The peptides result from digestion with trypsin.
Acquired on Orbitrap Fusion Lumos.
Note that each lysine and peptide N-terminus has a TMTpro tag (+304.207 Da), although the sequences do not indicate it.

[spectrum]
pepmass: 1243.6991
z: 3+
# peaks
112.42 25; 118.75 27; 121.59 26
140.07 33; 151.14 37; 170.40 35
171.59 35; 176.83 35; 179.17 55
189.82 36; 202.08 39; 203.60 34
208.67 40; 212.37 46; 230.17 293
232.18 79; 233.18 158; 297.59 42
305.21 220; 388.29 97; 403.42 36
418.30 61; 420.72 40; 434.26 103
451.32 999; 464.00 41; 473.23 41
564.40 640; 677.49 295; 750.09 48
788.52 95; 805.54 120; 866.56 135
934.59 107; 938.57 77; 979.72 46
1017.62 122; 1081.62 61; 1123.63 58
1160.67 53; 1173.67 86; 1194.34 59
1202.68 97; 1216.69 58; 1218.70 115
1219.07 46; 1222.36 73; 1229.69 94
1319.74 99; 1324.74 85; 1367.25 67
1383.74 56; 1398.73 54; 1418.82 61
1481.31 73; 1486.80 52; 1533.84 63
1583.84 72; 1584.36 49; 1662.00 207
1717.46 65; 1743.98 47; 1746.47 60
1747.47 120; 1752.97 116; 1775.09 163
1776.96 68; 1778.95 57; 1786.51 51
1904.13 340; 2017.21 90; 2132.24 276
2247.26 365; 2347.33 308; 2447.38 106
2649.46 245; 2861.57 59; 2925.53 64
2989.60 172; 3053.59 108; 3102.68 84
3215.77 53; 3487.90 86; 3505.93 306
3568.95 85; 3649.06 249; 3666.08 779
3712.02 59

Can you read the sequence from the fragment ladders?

The neutral mass is 3728.075 Da for the 3+ precursor at m/z 1243.6991.

Start at 19.018 (water plus a proton) and follow the y series from the C-terminus:
y1 451.32: +432.30 = K(+304.21)
y2 564.40: +113.08 = L/I
y3 677.49: +113.09 = L/I
y4 805.54: +128.05 = Q
y5 934.59: +129.05 = E
y6 1081.62: +147.03 = M(+15.99)
y? 1383.74: +302.12 = an unassigned stretch
The gap from the last y ion to the whole peptide (MH+) is 2345.34, which corresponds to an unassigned stretch

b ladder as read from the N-terminus, with a proton (1.007) as the base:
b1 434.26: +433.25 = E with the terminal +304.21
b2 866.56: +432.30 = K(+304.21)
b? 1229.69: +363.13 = an unassigned stretch
b? 1662.00: +432.31 = K(+304.21)
b? 1775.09: +113.09 = L/I
b? 1904.13: +129.04 = E
b? 2017.21: +113.08 = L/I
b? 2132.24: +115.03 = D
b? 2247.26: +115.02 = D
b? 2447.38: +200.12 = possibly L/I + S, or T + V

Joining the ladders at b 2247.26 and y 1383.74: 99.09 = V
Joining the ladders at b 2447.38 and y 1383.74: 101.03 = T
Joining the ladders at b 2447.38 and y 1081.62: 201.09 = possibly N + S

That gives EK<363.13>KLELDDVT<201.09>M(ox)EQLLK; these steps do not settle the rest. Any L could be I.

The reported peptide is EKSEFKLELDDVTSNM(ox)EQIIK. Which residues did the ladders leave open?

The gap of 363.13 is SEF, calculated 363.143.
The gap of 201.09 is SN, calculated 201.075.
Total: 3728.070 Da calculated, 3728.075 Da from the precursor.

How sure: confident
Annotated peaks: 202.08 is int SN, 305.21 is intact tag, 434.26 is b(1), 451.32 is y(1), 564.40 is y(2), 677.49 is y(3), 788.52 is y(4)-NH3, 805.54 is y(4), 866.56 is b(2), 934.59 is y(5), 1017.62 is y(6)-CH4SO, 1081.62 is y(6), 1173.67 is b(12)++, 1218.70 is y(8)-CH4SO, 1222.36 is precursor-CH4SO+++, 1229.69 is b(5), 1319.74 is y(9)-CH4SO, 1324.74 is b(15)++, 1383.74 is y(9), 1418.82 is y(10)-CH4SO, 1533.84 is y(11)-CH4SO, 1662.00 is b(6), 1775.09 is b(7), 1904.13 is b(8), 2017.21 is b(9), 2132.24 is b(10), 2247.26 is b(11), 2447.38 is b(13)